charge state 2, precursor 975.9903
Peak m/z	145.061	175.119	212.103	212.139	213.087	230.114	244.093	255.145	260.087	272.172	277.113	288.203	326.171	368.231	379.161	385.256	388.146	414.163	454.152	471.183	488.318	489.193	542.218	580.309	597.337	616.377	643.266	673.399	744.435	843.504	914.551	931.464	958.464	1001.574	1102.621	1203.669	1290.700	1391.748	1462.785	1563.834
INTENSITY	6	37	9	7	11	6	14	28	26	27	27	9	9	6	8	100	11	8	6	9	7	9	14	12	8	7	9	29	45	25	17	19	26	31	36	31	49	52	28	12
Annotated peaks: 145.061 b2 | 175.119 y1 | 212.103 internal-QT-H2O | 230.114 internal-QT | 244.093 internal-DQ | 260.087 b3 | 288.203 y2 | 388.146 b4 | 471.183 b5-H2O | 488.318 y4 | 489.193 b5 | 542.218 b6-H2O | 616.377 y6 | 643.266 b7-H2O | 673.399 y7 | 744.435 y8 | 843.504 y9 | 1001.574 y11 | 1102.621 y12 | 1203.669 y13 | 1290.700 y14 | 1391.748 y15 | 1462.785 y16 | 1563.834 y17
Proposed peptide: SGDQTATSTTSAVAGGATVLR
Reliability: 99%
PTMs: none; Elemental formula: C78H135N25O33; Error: +0.3 ppm; Matched intensity: 62%; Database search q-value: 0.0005; Protein's organism: Spodoptera frugiperda; Observed mass: 1949.966 Da; Stretches of unproven order: S1-G2, S11-A12, G16-A17, T18-V19

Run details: The study's record names Spodoptera frugiperda and Trichoplusia ni. Recorded for this sample: strain: Sf21; material: cells; extract: tryptic peptides, high pH reversed-phase prefractionated; method: MaxQuant Andromeda peak list, HCD FTMS. Proteolytic enzyme: trypsin. Fragments with a clear isotope pattern were recalculated as singly charged ions.